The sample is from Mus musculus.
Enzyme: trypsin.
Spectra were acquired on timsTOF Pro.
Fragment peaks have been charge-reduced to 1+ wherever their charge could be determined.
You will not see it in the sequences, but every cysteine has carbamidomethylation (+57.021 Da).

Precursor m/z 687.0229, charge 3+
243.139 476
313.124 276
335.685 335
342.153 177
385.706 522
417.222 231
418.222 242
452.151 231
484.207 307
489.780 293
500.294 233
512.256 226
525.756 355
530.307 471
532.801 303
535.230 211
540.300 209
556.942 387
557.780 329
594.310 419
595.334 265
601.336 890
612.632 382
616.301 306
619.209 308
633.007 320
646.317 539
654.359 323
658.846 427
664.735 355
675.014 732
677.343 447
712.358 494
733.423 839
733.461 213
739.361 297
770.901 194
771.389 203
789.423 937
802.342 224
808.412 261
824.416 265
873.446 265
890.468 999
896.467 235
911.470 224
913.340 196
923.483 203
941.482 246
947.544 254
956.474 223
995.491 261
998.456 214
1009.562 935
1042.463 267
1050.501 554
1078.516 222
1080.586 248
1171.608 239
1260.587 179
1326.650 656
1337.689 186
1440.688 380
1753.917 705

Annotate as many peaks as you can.
417.22 [y(3) +QNR], 530.31 [y(4) +I], 601.34 [y(5) +A], 789.42 [y(7) +TS], 890.47 [y(8) +T], 1050.50 [y(9) +C], 525.76 [y(9)++], 1326.65 [y(11) +YI], 770.90 [y(12)++ +K(hib)], 243.14 [b(2) +EL], 733.42 [b(5) +LYK(hib)], 896.47 [b(6) +Y], 1009.56 [b(7) +I], 335.69 [y(6)-H2O++], 873.45 [y(8)-NH3], 677.34 [b(10)-H2O++], 1440.69 [b(11)-H2O]

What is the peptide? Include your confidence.
ELLYK(hib)YICTTSAIQNR
How sure: 90%
Lower-ranked matches: nothing close

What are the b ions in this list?
b2, b5, b6 and b7.

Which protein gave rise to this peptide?
ATP-citrate synthase (Acly, Q91V92), residues 13 to 28.

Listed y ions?
y3, y4, y5, y7, y8, y9, y11 and y12.

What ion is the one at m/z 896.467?
At m/z 896.467 the ion is b(6), which denotes the first 6 residues (ELLYKY), charge 1+.